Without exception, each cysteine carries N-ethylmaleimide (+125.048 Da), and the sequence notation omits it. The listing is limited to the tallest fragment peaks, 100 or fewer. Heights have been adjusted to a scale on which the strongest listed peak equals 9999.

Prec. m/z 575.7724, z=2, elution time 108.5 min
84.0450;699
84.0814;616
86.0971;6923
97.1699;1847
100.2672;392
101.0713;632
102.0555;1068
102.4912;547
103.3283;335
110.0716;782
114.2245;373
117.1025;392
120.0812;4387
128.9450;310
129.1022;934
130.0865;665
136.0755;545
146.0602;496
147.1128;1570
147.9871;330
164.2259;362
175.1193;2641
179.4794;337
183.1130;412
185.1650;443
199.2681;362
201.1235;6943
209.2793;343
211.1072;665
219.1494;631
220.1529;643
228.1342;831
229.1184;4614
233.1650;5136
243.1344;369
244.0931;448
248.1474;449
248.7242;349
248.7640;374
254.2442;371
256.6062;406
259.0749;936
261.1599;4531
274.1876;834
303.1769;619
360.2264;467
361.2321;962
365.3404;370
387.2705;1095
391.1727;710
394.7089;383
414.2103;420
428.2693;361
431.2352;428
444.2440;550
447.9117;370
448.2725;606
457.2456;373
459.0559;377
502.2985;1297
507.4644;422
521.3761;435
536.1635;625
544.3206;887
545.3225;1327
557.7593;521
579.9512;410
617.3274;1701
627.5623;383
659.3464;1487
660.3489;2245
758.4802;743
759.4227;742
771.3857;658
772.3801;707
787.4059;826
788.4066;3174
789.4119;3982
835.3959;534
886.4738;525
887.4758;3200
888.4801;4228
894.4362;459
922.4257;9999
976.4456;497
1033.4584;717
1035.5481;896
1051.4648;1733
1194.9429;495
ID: VESW[+31.9898]DDLVR
Certainty: 90%
Runners-up: none found
Modifications: dioxidation on W4 | Formula: C49H75N13O19 | Calculated mass: 1149.5302 Da | Error: +0.0 ppm | Intensity explained: 38% | Backbone bonds with an ion: 8 of 8 | Protein: Clathrin heavy chain (Chc, P29742) | Precursor neutral mass: 1149.530 Da | Residues whose order the peaks leave open: none
Fragment annotation: 84.0450 (immonium E-H2O), 86.0971 (immonium L/I), 102.0555 (immonium E), 175.1193 (y1), 201.1235 (a2), 211.1072 (b2-H2O), 229.1184 (b2), 274.1876 (y2), 387.2705 (y3), 502.2985 (y4), 536.1635 (int(SW[+31.9898]DD)), 617.3274 (y5), 835.3959 (y6), 922.4257 (y7), 1033.4584 (y8-H2O), 1051.4648 (y8)

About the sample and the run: Sample: Drosophila melanogaster. Protein cleavage by trypsin. MS instrument: Q Exactive Plus | fragmentation: HCD.